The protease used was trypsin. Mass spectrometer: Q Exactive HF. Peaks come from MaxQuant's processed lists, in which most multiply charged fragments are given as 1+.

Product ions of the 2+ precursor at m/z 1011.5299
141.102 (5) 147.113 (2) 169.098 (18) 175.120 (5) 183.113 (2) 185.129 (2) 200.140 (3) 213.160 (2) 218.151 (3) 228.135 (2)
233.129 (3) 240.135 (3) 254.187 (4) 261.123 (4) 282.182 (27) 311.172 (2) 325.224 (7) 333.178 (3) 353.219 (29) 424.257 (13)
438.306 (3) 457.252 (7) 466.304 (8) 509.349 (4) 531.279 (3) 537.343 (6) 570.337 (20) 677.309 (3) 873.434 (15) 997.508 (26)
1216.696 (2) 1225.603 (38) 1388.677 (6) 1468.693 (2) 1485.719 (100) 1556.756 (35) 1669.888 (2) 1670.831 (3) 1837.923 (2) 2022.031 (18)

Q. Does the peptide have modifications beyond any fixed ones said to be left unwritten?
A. Nope.

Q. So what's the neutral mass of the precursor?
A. 2021.045 Da, from (m/z − 1.00728) × 2.

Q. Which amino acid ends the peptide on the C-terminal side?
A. R (arginine).

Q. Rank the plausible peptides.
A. ALPAIAPYPMPSAGDLPANR
Certainty: 99%
Other possibilities: nothing close

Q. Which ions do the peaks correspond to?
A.
1485.719 y14+
1225.603 y12+
1556.756 y15+
353.219 b4+
282.182 b3+
997.508 y10+
570.337 y5+
169.098 internal-PA
466.304 b5+
457.252 y4+
325.224 a4+
1388.677 y13+
537.343 b6+
175.120 y1+
141.102 internal-PA-CO
509.349 a6+
261.123 internal-PY
254.187 a3+
438.306 a5+
233.129 internal-PY-CO
1837.923 y18+
185.129 b2+
1468.693 y14-NH3+

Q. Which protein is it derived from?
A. Isochorismatase (dhbB3, A0ABY3YYD0), residues 2 to 21.

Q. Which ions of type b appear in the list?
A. b2, b3, b4, b5 and b6.

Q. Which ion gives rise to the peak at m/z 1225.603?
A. Identity of m/z 1225.603: y12+ - the last 12 residues (PMPSAGDLPANR), charge 1+.